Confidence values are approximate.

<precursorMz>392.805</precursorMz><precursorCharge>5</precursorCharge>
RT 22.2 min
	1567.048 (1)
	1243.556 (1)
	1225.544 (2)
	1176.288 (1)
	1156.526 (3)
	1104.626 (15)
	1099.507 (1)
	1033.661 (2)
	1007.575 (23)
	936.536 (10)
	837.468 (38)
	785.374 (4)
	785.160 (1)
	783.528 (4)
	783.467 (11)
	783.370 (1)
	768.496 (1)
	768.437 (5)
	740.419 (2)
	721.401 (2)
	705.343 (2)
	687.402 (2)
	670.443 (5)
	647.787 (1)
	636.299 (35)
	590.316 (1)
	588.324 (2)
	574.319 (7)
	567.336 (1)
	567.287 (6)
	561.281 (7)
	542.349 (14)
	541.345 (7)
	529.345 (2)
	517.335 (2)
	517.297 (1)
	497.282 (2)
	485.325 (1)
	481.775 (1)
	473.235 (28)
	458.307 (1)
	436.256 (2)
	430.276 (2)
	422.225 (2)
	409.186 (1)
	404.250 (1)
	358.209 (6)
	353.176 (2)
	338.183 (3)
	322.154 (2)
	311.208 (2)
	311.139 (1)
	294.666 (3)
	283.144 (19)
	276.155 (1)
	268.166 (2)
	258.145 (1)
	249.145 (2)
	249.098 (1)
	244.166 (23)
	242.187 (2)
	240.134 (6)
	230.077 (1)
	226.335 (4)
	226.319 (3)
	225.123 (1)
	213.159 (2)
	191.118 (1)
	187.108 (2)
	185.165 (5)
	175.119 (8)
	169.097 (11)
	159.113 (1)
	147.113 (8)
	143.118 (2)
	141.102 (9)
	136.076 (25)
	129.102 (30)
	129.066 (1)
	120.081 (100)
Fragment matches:
129.102  y1-18
147.113  y1
258.145  y2-18
276.155  y2
353.176  b7(2+)
404.250  y3
422.225  b4
517.335  y4
590.316  b6
705.343  b7
1099.507  b11
1156.526  b12
1225.544  b13-18
1243.556  b13
Putative IDs:
  HRGAPADAHGEGSSLLKEK - fairly confident, 90%
Formula: C82H134N28O28; Explained intensity: 10%; Bond coverage: 10 of 18; From protein: Oxidation resistance protein 1 (Oxr1, Q4V8B0); Position in protein: 524-542; Precursor neutral mass: 1958.989 Da
Apparently also in the isolation window: APAVPPARPGSR (3+, m/z 392.56): b2 169.097, y1 175.119, b3 240.134, b5 436.256, y7 740.419, y8 837.468, y9 936.536, y10 1007.575, y11 1104.626

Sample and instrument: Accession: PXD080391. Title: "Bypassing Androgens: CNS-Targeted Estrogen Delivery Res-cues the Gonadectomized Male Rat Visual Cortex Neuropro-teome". Sampled organism(s): Rattus norvegicus. Proteolytic enzyme: trypsin. The mass spectrometer was Orbitrap Exploris 480.